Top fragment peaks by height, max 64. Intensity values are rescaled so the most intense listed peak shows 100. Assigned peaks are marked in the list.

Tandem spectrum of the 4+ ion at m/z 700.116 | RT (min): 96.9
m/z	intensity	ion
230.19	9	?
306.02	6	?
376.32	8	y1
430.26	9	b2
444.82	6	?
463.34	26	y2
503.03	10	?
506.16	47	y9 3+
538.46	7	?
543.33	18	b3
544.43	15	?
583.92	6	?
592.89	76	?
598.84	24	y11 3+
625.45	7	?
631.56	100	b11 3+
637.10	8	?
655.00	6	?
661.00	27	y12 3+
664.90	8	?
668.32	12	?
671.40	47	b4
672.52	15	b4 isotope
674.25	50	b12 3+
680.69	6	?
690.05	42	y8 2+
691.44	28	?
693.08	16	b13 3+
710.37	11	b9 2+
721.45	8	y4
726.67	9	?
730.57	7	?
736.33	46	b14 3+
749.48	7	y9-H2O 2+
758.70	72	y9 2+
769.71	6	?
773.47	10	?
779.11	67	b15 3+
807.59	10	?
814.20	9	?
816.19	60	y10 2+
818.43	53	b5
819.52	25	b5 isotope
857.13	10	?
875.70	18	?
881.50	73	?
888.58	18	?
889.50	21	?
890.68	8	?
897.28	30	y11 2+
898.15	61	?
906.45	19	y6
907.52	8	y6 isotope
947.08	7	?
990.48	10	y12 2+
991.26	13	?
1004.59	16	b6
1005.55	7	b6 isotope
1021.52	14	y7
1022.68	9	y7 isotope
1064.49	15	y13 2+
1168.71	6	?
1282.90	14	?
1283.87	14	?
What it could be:
#1 (+229.16)-EALQFWYDHK(+229.16)DQGEESK(+229.16) (confidence 99%)
Mods: a TMT 6/10/11-plex tag on the N-terminus, a TMT 6/10/11-plex tag on K10 and a TMT 6/10/11-plex tag on K17; Chemical formula: C118[13C]12H192N27[15N]3O38; Monoisotopic mass: 2796.4327 Da; Intensity explained: 64%; Bond coverage: 15 of 16; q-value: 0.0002; Observed mass: 2796.435 Da; Order not shown by the fragments: E1-A2

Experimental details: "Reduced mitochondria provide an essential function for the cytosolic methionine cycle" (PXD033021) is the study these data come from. Origin (species): Paratrimastix pyriformis. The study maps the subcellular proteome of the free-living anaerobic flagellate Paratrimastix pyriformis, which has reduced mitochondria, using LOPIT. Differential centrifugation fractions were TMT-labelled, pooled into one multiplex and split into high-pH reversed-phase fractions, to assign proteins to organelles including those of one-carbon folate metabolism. The protease here was trypsin. Instrument: Orbitrap Fusion; fragmentation: CID. Expect fragment mass errors of up to 0.5 m/z.